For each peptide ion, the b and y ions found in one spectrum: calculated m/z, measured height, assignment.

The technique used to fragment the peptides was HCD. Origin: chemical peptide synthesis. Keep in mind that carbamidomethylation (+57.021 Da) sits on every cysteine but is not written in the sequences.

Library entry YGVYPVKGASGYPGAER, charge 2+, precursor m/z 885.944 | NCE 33
(175.12,12.8) <y_1>
(221.09,31.0) <b_2>
(320.16,40.3) <b_3>
(432.22,1.8) <y_4>
(483.22,3.1) <b_4>
(529.27,20.3) <y_5>
(546.78,33.0) <y_11++>
(580.28,2.6) <b_5>
(596.31,4.7) <y_12++>
(644.84,37.0) <y_13++>
(692.34,3.3) <y_6>
(726.37,15.8) <y_14++>
(749.36,9.4) <y_7>
(804.41,3.3) <y_16++>
(836.39,20.4) <y_8>
(864.46,2.1) <b_8>
(907.43,13.8) <y_9>
(964.45,89.8) <y_10>
(1022.53,2.2) <b_10>
(1092.54,46.1) <y_11>
(1191.61,19.3) <y_12>
(1242.62,2.5) <b_12>
(1288.66,100.0) <y_13>
(1451.73,9.7) <y_14>

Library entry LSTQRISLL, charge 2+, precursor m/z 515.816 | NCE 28
(132.10,29.6) <y_1>
(201.12,68.5) <b_2>
(245.19,18.1) <y_2>
(293.67,2.8) <b_5++>
(332.22,5.9) <y_3>
(350.21,4.8) <b_6++>
(365.23,2.6) <y_6++>
(393.73,15.8) <b_7++>
(415.76,19.8) <y_7++>
(445.30,4.7) <y_4>
(450.27,20.0) <b_8++>
(459.27,9.0) <y_8++>
(586.33,26.2) <b_5>
(601.40,18.5) <y_5>
(699.41,27.7) <b_6>
(729.46,46.5) <y_6>
(786.45,38.3) <b_7>
(830.51,93.1) <y_7>
(899.53,24.6) <b_8>
(917.54,100.0) <y_8>

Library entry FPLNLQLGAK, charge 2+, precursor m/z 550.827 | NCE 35
(147.11,34.0) <y_1>
(218.15,5.1) <y_2>
(245.13,29.8) <b_2>
(275.17,14.9) <y_3>
(358.21,6.1) <b_3>
(388.26,16.0) <y_4>
(472.26,3.3) <b_4>
(477.29,100.0) <y_9++>
(516.31,11.2) <y_5>
(629.40,21.6) <y_6>
(713.40,5.5) <b_6>
(743.44,58.4) <y_7>
(856.53,61.6) <y_8>
(953.58,19.1) <y_9>

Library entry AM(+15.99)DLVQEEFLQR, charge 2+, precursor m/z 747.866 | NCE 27
(175.12,9.9) <y_1>
(219.08,18.6) <b_2>
(303.18,13.9) <y_2>
(334.11,61.6) <b_3>
(416.26,12.0) <y_3>
(447.19,39.6) <b_4>
(524.77,0.7) <y_8++>
(546.26,20.1) <b_5>
(563.33,17.4) <y_4>
(581.32,0.4) <y_9++>
(638.83,0.5) <y_10++>
(674.32,4.4) <b_6>
(692.37,21.0) <y_5>
(712.35,1.8) <y_11++>
(821.42,36.3) <y_6>
(949.47,100.0) <y_7>
(1048.54,63.1) <y_8>
(1079.47,2.3) <b_9>
(1161.63,13.0) <y_9>
(1192.56,1.5) <b_10>
(1276.65,38.8) <y_10>
(1320.61,0.7) <b_11>

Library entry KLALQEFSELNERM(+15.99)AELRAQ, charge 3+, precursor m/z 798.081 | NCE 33
(147.08,100.0) <y_1>
(218.11,25.2) <y_2>
(242.19,34.0) <b_2>
(313.22,42.9) <b_3>
(426.31,30.3) <b_4>
(487.30,69.2) <y_4>
(495.76,9.4) <y_8++>
(554.37,5.0) <b_5>
(617.30,8.5) <y_10++>
(673.85,21.2) <y_11++>
(683.41,9.4) <b_6>
(687.38,11.1) <y_6>
(738.37,7.2) <y_12++>
(779.91,11.8) <b_13++>
(781.88,20.3) <y_13++>
(830.48,6.5) <b_7>
(855.42,42.3) <y_14++>
(888.95,21.3) <b_15++>
(919.94,38.5) <y_15++>
(953.47,14.0) <b_16++>
(983.97,71.4) <y_16++>
(1040.51,33.3) <y_17++>
(1046.55,10.3) <b_9>
(1076.03,71.8) <y_18++>
(1132.57,38.1) <y_19++>

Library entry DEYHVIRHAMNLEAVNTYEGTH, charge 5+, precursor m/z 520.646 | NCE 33
(129.07,1.4) <y_2++>
(156.08,100.0) <y_1>
(222.10,0.5) <y_4++>
(245.08,8.1) <b_2>
(257.12,11.7) <y_2>
(303.63,4.3) <y_5++>
(314.15,29.3) <y_3>
(354.15,2.1) <y_6++>
(374.52,0.9) <b_9+++>
(411.17,1.0) <y_7++>
(418.20,0.8) <b_10+++>
(443.19,40.5) <y_4>
(456.22,12.2) <b_11+++>
(457.23,3.5) <b_7++>
(493.91,2.4) <b_12+++>
(525.76,10.3) <b_8++>
(536.92,6.8) <b_13+++>
(545.20,6.8) <b_4>
(560.60,2.7) <b_14+++>
(561.28,20.8) <b_9++>
(606.25,17.3) <y_5>
(626.80,9.5) <b_10++>
(644.27,4.4) <b_5>
(665.32,1.5) <b_17+++>
(683.82,45.1) <b_11++>
(707.30,5.2) <y_6>
(740.36,17.7) <b_12++>
(757.35,1.8) <b_6>
(804.88,31.2) <b_13++>
(821.34,1.9) <y_7>
(840.40,26.2) <b_14++>
(889.94,4.1) <b_15++>
(913.45,2.0) <b_7>
(946.96,2.2) <b_16++>
(1050.51,0.8) <b_8>
(1121.55,1.1) <b_9>

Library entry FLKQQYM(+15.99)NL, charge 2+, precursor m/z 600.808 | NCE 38
(132.10,36.6) <y_1>
(246.14,61.5) <y_2>
(261.16,62.6) <b_2>
(323.19,13.9) <b_5++>
(389.25,15.0) <b_3>
(393.18,23.3) <y_3>
(517.31,100.0) <b_4>
(556.24,12.6) <y_4>
(645.37,61.0) <b_5>
(808.44,38.1) <b_6>
(940.46,35.8) <y_7>

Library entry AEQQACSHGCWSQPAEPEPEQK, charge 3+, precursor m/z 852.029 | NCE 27
(147.11,2.0) <y_1>
(201.09,14.8) <b_2>
(275.17,4.5) <y_2>
(329.15,9.8) <b_3>
(364.18,2.6) <y_6++>
(457.20,5.1) <b_4>
(501.27,37.7) <y_4>
(512.75,46.1) <y_9++>
(528.24,6.0) <b_5>
(565.21,3.3) <b_10++>
(576.78,2.2) <y_10++>
(630.31,2.5) <y_5>
(658.25,6.8) <b_11++>
(688.27,2.2) <b_6>
(701.77,10.4) <b_12++>
(727.36,62.2) <y_6>
(765.80,10.0) <b_13++>
(849.84,1.9) <b_15++>
(856.40,12.6) <y_7>
(912.36,4.2) <b_8>
(914.36,2.7) <b_16++>
(927.44,10.2) <y_8>
(933.91,2.6) <y_16++>
(969.38,1.7) <b_9>
(1013.92,5.6) <y_17++>
(1024.49,100.0) <y_9>
(1049.44,9.0) <y_18++>
(1113.47,4.1) <y_19++>
(1129.41,7.6) <b_10>
(1152.55,3.3) <y_10>
(1177.50,2.2) <y_20++>
(1239.59,4.9) <y_11>
(1315.49,5.5) <b_11>
(1402.53,4.0) <b_12>
(1530.58,14.5) <b_13>